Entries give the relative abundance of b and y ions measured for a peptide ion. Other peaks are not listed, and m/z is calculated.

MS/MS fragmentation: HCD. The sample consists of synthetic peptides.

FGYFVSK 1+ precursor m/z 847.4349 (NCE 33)
147.113	0.06 "y1"
205.097	0.08 "b2"
234.145	0.30 "y2"
333.213	0.24 "y3"
368.160	1.00 "b3"
480.282	0.16 "y4"
515.229	0.20 "b4"
614.297	0.05 "b5"
643.345	0.06 "y5"
700.366	0.04 "y6"
701.329	0.01 "b6"

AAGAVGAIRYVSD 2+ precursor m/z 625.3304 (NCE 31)
134.045	0.03 "y1"
136.074	0.02 "Y immonium"
143.081	0.12 "b2"
200.103	0.41 "b3"
221.077	0.18 "y2"
271.140	0.55 "b4"
370.208	0.13 "b5"
384.230	0.05 "b9++"
427.230	0.04 "b6"
465.761	0.02 "b10++"
490.264	0.02 "y9++"
498.267	0.03 "b7"
639.310	0.10 "y5"
752.394	0.14 "y6"
767.452	0.04 "b9"
823.431	0.14 "y7"
880.452	1.00 "y8"
930.516	0.06 "b10"
979.521	0.39 "y9"
1029.584	0.08 "b11"
1050.558	0.04 "y10"
1107.579	0.13 "y11"

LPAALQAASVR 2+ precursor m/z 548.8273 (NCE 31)
175.119	0.04 "y1"
211.144	0.15 "b2"
282.181	0.11 "b3"
353.218	0.20 "b4"
361.219	0.05 "y3"
372.722	0.02 "y7++"
432.257	0.10 "y4"
466.302	0.04 "b5"
492.285	1.00 "y10++"
503.294	0.24 "y5"
594.361	0.02 "b6"
631.352	0.41 "y6"
744.436	0.32 "y7"
815.473	0.38 "y8"
886.510	0.50 "y9"
983.563	0.12 "y10"

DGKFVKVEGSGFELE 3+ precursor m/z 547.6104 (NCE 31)
148.060	1.00 "y1"
261.145	0.37 "y2"
301.151	0.10 "b3"
448.219	0.14 "b4"
547.287	0.39 "b5"
552.788	0.09 "b11++"
626.322	0.14 "b12++"
675.382	0.04 "b6"
690.843	0.33 "b13++"
747.385	0.06 "b14++"
774.451	0.04 "b7"
903.493	0.05 "b8"
960.515	0.02 "b9"
1047.547	0.02 "b10"
1104.568	0.04 "b11"
1251.637	0.04 "b12"
1380.679	0.03 "b13"

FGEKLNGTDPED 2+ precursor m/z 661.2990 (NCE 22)
360.140	1.00 "y3"
475.167	0.17 "y4"
530.259	0.08 "b10++"
575.319	0.08 "b5"
594.780	0.38 "b11++"
633.236	0.08 "y6"
689.362	0.12 "b6"
747.279	0.08 "y7"
847.431	0.17 "b8"
962.458	0.79 "b9"